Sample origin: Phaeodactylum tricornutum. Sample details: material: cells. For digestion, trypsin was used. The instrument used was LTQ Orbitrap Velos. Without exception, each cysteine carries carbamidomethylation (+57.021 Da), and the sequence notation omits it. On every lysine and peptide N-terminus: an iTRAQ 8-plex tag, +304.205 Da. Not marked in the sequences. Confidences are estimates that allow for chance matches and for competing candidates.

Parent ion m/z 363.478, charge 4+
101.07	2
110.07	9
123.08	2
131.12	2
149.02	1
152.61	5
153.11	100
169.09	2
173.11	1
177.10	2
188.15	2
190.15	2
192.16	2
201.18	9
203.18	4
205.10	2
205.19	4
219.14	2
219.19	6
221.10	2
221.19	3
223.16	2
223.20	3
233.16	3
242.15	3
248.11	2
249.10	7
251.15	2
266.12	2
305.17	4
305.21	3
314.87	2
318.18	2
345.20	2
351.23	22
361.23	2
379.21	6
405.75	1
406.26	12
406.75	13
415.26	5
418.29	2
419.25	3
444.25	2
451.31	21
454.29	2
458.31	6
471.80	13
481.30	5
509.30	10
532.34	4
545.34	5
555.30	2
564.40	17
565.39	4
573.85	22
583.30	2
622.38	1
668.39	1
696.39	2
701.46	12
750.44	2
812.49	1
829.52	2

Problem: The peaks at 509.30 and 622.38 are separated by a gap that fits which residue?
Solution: The difference is 113.08, which corresponds to leucine or isoleucine (L/I), residue mass 113.08.

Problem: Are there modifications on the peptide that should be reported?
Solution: None.

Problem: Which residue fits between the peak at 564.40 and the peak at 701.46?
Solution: The interval measures 137.06 and matches histidine (H), residue mass 137.06.

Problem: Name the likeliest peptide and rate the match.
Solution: GFLQHLK - 99%

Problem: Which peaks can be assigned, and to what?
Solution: y1 at 451.31, y2 at 564.40, y3 at 701.46, y3++ at 351.23, y4 at 829.52, y4++ at 415.26, y5++ at 471.80, y5+++ at 314.87, y6++ at 545.34, b2 at 509.30, b3 at 622.38, b4 at 750.44, b5++ at 444.25, y4-NH3 at 812.49, y4-NH3++ at 406.75, a2 at 481.30, int. LQH at 379.21, immonium Q at 101.07, immonium H at 110.07, cleaved tag at 305.21

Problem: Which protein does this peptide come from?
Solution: ATP-dependent RNA helicase (PTTT1_LOCUS31719, A0A8J9X6I7), residues 361 to 367.

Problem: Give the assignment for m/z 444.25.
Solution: m/z 444.25 is due to b5++, that is, the first 5 residues (GFLQH), charge 2+.

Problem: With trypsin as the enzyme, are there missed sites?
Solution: None present.